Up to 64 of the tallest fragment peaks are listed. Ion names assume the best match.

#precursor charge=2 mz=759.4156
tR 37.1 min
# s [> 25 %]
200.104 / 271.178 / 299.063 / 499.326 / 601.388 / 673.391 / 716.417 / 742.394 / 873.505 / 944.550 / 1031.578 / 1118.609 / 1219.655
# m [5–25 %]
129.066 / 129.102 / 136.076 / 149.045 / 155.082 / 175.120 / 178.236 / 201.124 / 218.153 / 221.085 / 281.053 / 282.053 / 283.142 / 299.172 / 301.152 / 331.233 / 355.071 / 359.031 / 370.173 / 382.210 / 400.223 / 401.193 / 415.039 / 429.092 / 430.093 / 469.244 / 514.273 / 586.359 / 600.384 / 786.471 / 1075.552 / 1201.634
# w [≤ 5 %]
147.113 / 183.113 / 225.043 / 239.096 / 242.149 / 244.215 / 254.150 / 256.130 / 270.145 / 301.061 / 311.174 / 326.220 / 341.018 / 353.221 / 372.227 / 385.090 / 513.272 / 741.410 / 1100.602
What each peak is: 129.066 -> b2; 129.102 -> y1-H2O; 147.113 -> y1; 200.104 -> b3; 201.124 -> y2-NH3; 218.153 -> y2; 256.130 -> SPA internal; 271.178 -> a4; 299.172 -> b4; 331.233 -> y3; 353.221 -> PALA internal; 372.227 -> a5; 382.210 -> b5-H2O; 400.223 -> b5; 469.244 -> b6-H2O; 499.326 -> y5; 586.359 -> y6; 673.391 -> y7; 786.471 -> y8; 873.505 -> y9; 944.550 -> y10; 1031.578 -> y11; 1100.602 -> y12-H2O; 1118.609 -> y12; 1201.634 -> y13-H2O; 1219.655 -> y13
Ranked matches:
1. AGAVTSSASLSSPALAK	99%
Formula: C64H112N18O24; Calculated mass: 1516.8097 Da; Mass error: +4.6 ppm; Matched intensity: 53%; Bond coverage: 14 of 16; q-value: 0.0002; From protein: Treacle protein (Tcof1, O08784); Order not fixed by the main ion series: A1-G2, P13-A14

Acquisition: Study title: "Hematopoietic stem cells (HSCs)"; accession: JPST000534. The origin of the sample is Mus musculus. Experimental condition: material: hematopoietic stem cells. Peptides were generated by digestion with trypsin. What were the spectra measured on? Orbitrap Fusion Lumos.